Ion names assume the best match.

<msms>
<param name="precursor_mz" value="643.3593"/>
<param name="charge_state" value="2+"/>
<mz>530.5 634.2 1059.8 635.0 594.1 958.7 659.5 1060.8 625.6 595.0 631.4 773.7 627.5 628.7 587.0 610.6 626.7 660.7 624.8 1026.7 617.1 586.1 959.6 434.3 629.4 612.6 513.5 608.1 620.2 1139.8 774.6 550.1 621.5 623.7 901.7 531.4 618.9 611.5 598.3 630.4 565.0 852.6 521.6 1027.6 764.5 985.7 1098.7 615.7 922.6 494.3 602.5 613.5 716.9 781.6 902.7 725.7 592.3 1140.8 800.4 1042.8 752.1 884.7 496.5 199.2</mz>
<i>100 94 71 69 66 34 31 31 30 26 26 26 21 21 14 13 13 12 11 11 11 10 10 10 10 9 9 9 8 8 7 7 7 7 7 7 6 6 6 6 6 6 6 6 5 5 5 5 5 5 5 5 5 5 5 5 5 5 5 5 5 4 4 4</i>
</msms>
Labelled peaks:
434.3,y4
496.5,b5-NH3
513.5,b5
530.5,y10++
587.0,y11++
610.6,b6-NH3
611.5,b6-NH3 iso1
627.5,b6
634.2,precursor-H2O++
659.5,y6
660.7,y6 iso1
773.7,y7
774.6,y7 iso1
852.6,b8
884.7,y8-NH3
901.7,y8
902.7,y8 iso1
922.6,b9-NH3
958.7,y9
959.6,y9 iso1
1026.7,b10
1027.6,b10 iso1
1042.8,y10-NH3
1059.8,y10
1060.8,y10 iso1
1139.8,b11
1140.8,b11 iso1
Call: LITGQNPQSSLK
Match probability: 0.99
Elemental formula: C55H96N16O19
Calculated monoisotopic mass: 1284.7038 Da
Mass error: +0.2 ppm
Share of listed intensity explained: 55%
Backbone bonds with an ion: 9 of 11
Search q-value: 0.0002
Protein match: DJ-1/PfpI domain-containing protein (SELMODRAFT_162626, D8SW04)
Position in protein: 207-218
Precursor neutral mass: 1284.704 Da

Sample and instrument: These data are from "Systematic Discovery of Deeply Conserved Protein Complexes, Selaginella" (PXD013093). In terms of species, the sample is from Selaginella moellendorffii. Sample details: run type: fraction series; material: green tissue; extract: native protein extract, size exclusion chromatography; fraction: SEC fraction 05. Enzymatic digestion was performed using trypsin. Acquired on Orbitrap Fusion Lumos. Low-resolution MS/MS; allow 0.5 m/z on fragment masses.